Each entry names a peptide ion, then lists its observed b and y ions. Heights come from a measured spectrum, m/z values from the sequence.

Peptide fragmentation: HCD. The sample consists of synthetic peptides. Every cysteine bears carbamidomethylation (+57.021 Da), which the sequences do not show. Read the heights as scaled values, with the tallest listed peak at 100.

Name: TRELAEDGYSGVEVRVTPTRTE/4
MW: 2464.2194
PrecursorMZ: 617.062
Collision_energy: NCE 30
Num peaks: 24
148.060 6 y1
302.158 1 y5^2
350.685 1 b6^2
387.199 2 b3
436.709 3 b8^2
477.591 1 y13^3
500.283 7 b4
529.801 9 y9^2
561.757 2 b10^2
571.320 14 b5
594.323 17 y10^2
603.310 6 y5
643.857 9 y11^2
672.367 51 y12^2
700.362 10 b6
704.357 3 y6
715.884 100 y13^2
797.415 12 y14^2
803.426 2 y7
815.389 7 b7
825.926 10 y15^2
872.411 25 b8
883.439 8 y16^2
1035.474 4 b9

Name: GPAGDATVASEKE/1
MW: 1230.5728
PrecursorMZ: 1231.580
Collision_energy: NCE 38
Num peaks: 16
155.081 44 b2
226.119 78 b3
276.155 63 y2
283.140 21 b4
398.167 100 b5
405.198 13 y3
469.204 28 b6
492.230 21 y4
563.267 27 y5
570.252 21 b7
662.336 9 y6
669.320 8 b8
740.357 3 b9
763.383 8 y7
834.420 4 y8
1006.469 2 y10

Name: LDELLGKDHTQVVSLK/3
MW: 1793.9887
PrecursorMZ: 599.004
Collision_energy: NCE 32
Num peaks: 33
147.113 38 y1
229.118 83 b2
260.197 15 y2
347.229 39 y3
358.161 94 b3
387.740 2 y7^2
446.297 16 y4
456.269 7 y8^2
471.245 27 b4
513.783 8 y9^2
545.366 12 y5
561.793 4 b10^2
577.830 11 y10^2
584.329 5 b5
606.341 100 y11^2
625.822 7 b11^2
662.883 92 y12^2
673.424 13 y6
675.357 5 b12^2
719.425 42 y13^2
724.891 2 b13^2
768.407 5 b14^2
774.472 18 y7
783.946 41 y14^2
841.460 62 y15^2
884.472 2 b8
911.531 11 y8
1021.531 2 b9
1026.558 14 y9
1122.579 1 b10
1154.653 1 y10
1211.674 8 y11
1324.758 2 y12

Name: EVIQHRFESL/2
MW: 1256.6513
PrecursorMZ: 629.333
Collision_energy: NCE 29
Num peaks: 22
110.071 2 H immonium
132.102 6 y1
219.134 13 y2
229.118 63 b2
342.202 14 b3
382.214 5 b6^2
394.706 8 y6^2
455.748 5 b7^2
458.735 16 y7^2
470.261 3 b4
515.277 62 y8^2
520.270 42 b8^2
563.786 32 b9^2
564.812 17 y9^2
607.320 6 b5
651.346 41 y5
763.421 7 b6
788.405 100 y6
910.489 3 b7
916.464 100 y7
1029.548 61 y8
1039.532 6 b8